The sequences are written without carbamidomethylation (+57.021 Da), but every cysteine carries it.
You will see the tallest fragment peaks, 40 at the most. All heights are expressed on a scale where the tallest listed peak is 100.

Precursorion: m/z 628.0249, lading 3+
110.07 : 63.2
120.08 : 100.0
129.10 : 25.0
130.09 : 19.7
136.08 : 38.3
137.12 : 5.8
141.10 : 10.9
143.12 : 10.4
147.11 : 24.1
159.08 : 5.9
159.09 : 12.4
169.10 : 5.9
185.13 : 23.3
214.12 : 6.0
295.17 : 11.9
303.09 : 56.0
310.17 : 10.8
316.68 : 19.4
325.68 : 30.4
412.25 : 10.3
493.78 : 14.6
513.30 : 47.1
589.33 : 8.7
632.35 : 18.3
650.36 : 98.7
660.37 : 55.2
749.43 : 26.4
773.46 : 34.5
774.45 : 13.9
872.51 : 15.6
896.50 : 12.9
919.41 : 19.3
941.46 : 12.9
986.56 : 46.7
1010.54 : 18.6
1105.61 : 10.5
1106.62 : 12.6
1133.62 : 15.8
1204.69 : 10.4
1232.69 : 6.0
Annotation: [(185.13, "y1 +R(+10.01)"), (412.25, "y3 +NL"), (513.30, "y4 +T"), (650.36, "y5 +H"), (325.68, "y5²⁺"), (749.43, "y6 +V"), (896.50, "y7 +F"), (1010.54, "y8 +N"), (169.10, "b2 +AP"), (660.37, "b6"), (773.46, "b7 +I"), (872.51, "b8 +V"), (986.56, "b9 +N"), (493.78, "b9²⁺"), (1133.62, "b10 +F"), (1232.69, "b11 +V"), (632.35, "y5-H2O"), (316.68, "y5-H2O²⁺"), (1204.69, "y10-H2O"), (141.10, "a2"), (214.12, "VN internal"), (110.07, "imm(H)"), (120.08, "imm(F)")]
Hits:
1. APIR(+10.01)PDIVNFVHTNLR(+10.01): 99%
Mods: a heavy SILAC label on R4 and a heavy SILAC label on R16
Mass error: +2.2 ppm
Explained intensity: 70%
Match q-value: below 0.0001
From protein: Large ribosomal subunit protein uL4 (RPL4, P36578)
Organism: Homo sapiens
Observed mass: 1881.053 Da
Order not fixed by the main ion series: A1-P2, I3-D6, N14-L15

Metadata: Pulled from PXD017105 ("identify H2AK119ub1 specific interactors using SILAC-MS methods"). The sample is from Homo sapiens. The sample was digested using trypsin. Fragmentation was carried out by HCD, with Q Exactive as the instrument.